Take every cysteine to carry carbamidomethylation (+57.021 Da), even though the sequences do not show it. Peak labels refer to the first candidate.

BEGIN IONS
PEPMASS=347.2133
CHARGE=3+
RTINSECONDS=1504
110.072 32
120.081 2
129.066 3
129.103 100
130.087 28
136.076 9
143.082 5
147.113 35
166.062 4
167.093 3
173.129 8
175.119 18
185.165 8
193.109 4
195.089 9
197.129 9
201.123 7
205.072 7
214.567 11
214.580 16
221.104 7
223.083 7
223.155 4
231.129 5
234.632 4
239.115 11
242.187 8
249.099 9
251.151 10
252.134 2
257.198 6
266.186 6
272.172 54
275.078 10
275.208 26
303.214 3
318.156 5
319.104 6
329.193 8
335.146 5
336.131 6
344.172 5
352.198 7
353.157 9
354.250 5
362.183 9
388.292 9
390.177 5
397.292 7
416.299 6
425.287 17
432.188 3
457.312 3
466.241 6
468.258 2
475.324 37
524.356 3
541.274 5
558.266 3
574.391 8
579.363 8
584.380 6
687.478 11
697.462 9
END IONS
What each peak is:
m/z 110.072: imm. H
m/z 129.103: y1-H2O+
m/z 130.087: y1-NH3+
m/z 147.113: y1+
m/z 257.198: y2-H2O+
m/z 275.208: y2+
m/z 335.146: b3-H2O+
m/z 336.131: b3-NH3+
m/z 352.198: internal THL
m/z 353.157: b3+
m/z 388.292: y3+
m/z 457.312: y4-H2O+
m/z 466.241: b4+
m/z 475.324: y4+
m/z 574.391: y5+
m/z 687.478: y6+
Proposed sequence: NTHLVSLKK
ID confidence: secure, 99%
Formula: C46H82N14O13
Bonds covered: 6 of 8
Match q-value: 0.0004

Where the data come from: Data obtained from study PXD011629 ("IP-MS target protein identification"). Conditions of this sample: material: SDS-PAGE gel band of immunoprecipitate; treatment: immunoprecipitation with monoclonal antibody; extract: antibody pull-down, in-gel digest. The digestion used trypsin. Method used for fragmentation: HCD.